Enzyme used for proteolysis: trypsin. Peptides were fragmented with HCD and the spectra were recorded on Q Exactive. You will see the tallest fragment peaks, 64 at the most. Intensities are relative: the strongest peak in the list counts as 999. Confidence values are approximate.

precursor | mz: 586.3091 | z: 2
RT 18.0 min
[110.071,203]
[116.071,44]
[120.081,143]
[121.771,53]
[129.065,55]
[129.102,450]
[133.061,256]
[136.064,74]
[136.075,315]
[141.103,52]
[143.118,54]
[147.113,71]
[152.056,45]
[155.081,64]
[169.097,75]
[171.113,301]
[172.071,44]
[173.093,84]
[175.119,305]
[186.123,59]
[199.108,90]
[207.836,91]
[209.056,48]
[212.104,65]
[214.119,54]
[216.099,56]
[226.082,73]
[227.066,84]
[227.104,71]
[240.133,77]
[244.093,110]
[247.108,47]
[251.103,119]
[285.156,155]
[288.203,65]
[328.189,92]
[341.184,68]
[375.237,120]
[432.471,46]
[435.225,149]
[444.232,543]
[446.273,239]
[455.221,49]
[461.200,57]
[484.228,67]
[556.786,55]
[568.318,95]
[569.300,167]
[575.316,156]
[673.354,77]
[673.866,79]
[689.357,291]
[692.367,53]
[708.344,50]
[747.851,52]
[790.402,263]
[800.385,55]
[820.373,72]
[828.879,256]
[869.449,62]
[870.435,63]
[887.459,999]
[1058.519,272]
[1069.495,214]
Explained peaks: y1 (175.119), y2 (288.203), y3 (375.237), y4 (446.273), y5 (575.316), y6 (689.357), y7 (790.402), y8 (887.459), y8++ (444.232), y10 (1058.519), b2 (171.113), b3 (285.156), y8-H2O (869.449), y8-NH3 (870.435), y8-H2O++ (435.225), a2 (143.118), int GN (172.071), int PT (199.108), int NP (212.104), int TN (216.099), int NE-H2O (226.082), int NE (244.093)
Suggested sequence: IGNPTNEASIR
Certainty: 99%
PTMs: none
Elemental formula: C48H82N16O18
Monoisotopic mass: 1170.5993 Da
Mass error: +3.7 ppm
Share of listed intensity explained: 51%
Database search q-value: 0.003
Cleavage: one end was not made by the enzyme